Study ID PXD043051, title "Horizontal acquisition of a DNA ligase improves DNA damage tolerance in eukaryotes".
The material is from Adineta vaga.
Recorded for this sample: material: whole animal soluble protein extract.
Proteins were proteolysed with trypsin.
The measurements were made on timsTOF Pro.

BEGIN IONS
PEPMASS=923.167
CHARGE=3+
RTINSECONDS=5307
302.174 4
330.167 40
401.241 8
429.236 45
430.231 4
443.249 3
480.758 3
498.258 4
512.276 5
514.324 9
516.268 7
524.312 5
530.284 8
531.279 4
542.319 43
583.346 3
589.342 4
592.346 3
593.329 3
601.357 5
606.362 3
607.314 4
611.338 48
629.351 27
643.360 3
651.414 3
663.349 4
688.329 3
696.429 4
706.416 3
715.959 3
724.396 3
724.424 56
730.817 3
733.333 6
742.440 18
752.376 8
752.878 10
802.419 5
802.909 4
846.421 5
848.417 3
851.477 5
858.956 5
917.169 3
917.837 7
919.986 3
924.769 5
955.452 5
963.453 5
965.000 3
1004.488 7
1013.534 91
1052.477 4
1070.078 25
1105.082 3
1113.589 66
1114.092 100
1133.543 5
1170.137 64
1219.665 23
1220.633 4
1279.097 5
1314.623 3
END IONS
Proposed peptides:
- TDIVLSIPNVLVKPSLDDMQSQLNK [90%]
Modifications: none | Matched intensity: 82% | Residues the ladder does not order: T1-I3, N9-V12, P14-D17, M19-Q20, S21-K25
Peaks accounted for: 589.342 y5 | 848.417 y7 | 963.453 y8 | 688.329 y12(2+) | 752.376 y13(2+) | 965.000 y17(2+) | 1013.534 y18(2+) | 1070.078 y19(2+) | 1113.589 y20(2+) | 1170.137 y21(2+) | 1219.665 y22(2+) | 330.167 b3 | 429.236 b4 | 542.319 b5 | 629.351 b6 | 742.440 b7 | 1105.082 y20-NH3(2+) | 524.312 b5-H2O | 611.338 b6-H2O | 724.424 b7-H2O | 302.174 a3 | 401.241 a4 | 514.324 a5 | 601.357 a6 | 917.169 precursor-H2O(3+) | 651.414 int(PNVLVK) | 752.878 y13(2+) iso1 | 1114.092 y20(2+) iso1